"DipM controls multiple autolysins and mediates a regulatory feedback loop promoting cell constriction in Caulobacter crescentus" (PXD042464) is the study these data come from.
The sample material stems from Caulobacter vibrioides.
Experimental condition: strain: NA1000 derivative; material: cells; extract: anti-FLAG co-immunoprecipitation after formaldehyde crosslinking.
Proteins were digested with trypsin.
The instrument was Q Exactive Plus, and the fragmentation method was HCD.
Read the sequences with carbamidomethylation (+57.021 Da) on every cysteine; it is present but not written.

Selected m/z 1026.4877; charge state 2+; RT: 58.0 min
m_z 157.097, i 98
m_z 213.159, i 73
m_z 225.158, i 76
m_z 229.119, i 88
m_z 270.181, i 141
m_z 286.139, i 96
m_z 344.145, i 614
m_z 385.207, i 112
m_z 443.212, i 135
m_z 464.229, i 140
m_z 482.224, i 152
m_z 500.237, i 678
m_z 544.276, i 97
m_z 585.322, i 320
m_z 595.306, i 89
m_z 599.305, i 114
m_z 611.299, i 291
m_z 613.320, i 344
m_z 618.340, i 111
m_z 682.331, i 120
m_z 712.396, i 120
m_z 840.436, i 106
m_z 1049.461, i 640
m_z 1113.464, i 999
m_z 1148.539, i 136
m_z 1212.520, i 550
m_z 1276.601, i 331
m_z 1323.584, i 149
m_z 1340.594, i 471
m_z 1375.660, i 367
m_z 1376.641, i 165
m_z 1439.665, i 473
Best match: GVIDDIVQVSNDDAFAM[Oxidation]AR
ID confidence: 0.99
PTMs: oxidation on M17 | Calculated monoisotopic mass: 2050.9630 Da | Backbone bonds with an ion: 11 of 18 | Observed mass: 2050.961 Da | Order not fixed by the main ion series: G1-V2, S10-D13, A16-R19
Peak assignments:
157.097,b2
213.159,internal VI
229.119,internal ID
270.181,b3
344.145,internal IDD
385.207,b4
443.212,internal VIDD
464.229,y4
482.224,b5-H2O
500.237,b5
585.322,a6
595.306,b6-H2O
611.299,y5
613.320,b6
618.340,y6-CH4SO
682.331,y6
712.396,b7
840.436,b8
1049.461,y10-CH4SO
1113.464,y10
1148.539,y11-CH4SO
1212.520,y11
1276.601,y12-CH4SO
1323.584,y12-NH3
1340.594,y12
1375.660,y13-CH4SO
1439.665,y13